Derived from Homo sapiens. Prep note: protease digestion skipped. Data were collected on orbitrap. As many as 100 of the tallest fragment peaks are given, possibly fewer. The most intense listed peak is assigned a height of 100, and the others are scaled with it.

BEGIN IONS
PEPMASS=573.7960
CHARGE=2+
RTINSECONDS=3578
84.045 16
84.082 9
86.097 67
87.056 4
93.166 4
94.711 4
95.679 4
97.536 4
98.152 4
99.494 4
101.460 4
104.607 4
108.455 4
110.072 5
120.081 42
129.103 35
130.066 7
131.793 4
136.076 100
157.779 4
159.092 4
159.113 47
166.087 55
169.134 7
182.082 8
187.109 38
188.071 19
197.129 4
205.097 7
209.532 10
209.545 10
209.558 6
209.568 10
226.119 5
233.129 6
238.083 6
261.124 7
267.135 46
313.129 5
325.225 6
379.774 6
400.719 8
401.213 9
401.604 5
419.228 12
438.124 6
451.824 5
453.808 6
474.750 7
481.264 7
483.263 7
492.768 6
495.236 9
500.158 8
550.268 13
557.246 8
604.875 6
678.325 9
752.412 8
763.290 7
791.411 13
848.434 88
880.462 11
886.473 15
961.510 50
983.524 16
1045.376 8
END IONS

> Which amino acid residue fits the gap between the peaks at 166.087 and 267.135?
The peaks are 101.048 apart, matching threonine (T) with residue mass 101.048.

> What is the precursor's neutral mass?
Take the m/z, subtract 1.00728, multiply what remains by 2, and you get 1145.577 Da.

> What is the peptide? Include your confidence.
YPVKYTQTF (prob. 99%)

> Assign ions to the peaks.
166.087 [y1]; 267.135 [y2]; 886.473 [y7]; 983.524 [y8]; 261.124 [b2]; 752.412 [b6]; 880.462 [b7]; 483.263 [y8-18^2+]; 233.129 [a2]; 325.225 [int PVK]; 84.045 [Q-17 immonium]; 84.082 [K-17 immonium]; 120.081 [F immonium]; 136.076 [Y immonium]
Likely interfering peptide: SVIGLQMGTNK/2 at m/z 574.31, with 187.109 [b2]; 419.228 [y4]; 550.268 [y5]; 678.325 [y6]; 791.411 [y7]; 848.434 [y8]